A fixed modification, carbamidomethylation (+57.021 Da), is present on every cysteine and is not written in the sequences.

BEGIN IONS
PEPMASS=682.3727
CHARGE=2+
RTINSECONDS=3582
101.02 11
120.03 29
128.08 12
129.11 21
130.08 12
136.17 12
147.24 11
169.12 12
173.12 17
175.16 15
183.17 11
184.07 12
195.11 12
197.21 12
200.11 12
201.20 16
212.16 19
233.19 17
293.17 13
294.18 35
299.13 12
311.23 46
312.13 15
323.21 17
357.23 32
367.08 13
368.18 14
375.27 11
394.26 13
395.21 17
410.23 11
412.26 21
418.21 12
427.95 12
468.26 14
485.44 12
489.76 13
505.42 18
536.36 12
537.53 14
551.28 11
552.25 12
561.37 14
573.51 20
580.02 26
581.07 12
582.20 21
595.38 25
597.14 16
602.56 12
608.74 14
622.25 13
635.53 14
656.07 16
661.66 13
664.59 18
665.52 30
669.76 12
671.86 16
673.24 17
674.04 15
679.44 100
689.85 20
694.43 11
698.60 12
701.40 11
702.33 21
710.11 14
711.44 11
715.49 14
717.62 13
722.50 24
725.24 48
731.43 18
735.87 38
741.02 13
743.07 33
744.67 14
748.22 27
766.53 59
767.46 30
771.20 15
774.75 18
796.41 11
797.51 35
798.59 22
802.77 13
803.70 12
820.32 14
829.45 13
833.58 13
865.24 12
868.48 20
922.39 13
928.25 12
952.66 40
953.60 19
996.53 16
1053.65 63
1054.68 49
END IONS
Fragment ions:
y1-H2O+ 129.11
y1+ 147.24
a2+ 184.07
b2-NH3+ 195.11
b2+ 212.16
b3-H2O+ 293.17
b3-NH3+ 294.18
b3+ 311.23
y3+ 357.23
b4-H2O+ 394.26
b4-NH3+ 395.21
b4+ 412.26
y4+ 485.44
y6+ 679.44
y7+ 766.53
y7+ isotope 767.46
y8+ 952.66
y8+ isotope 953.60
y9+ 1053.65
y9+ isotope 1054.68
Peptide call: NPVTWSPPQPLK 0.99
Mods: none | Molecular formula: C64H98N16O17 | Mass error: +0.9 ppm | Cleavages seen: 8 of 11 | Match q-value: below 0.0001 | Neutral mass: 1362.731 Da | Residues whose order the peaks leave open: N1-P2, P10-L11

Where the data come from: The sample material stems from Toxoplasma gondii. The proteins were cleaved with trypsin. Run on Orbitrap Eclipse. Fragment tolerance: 0.5 m/z.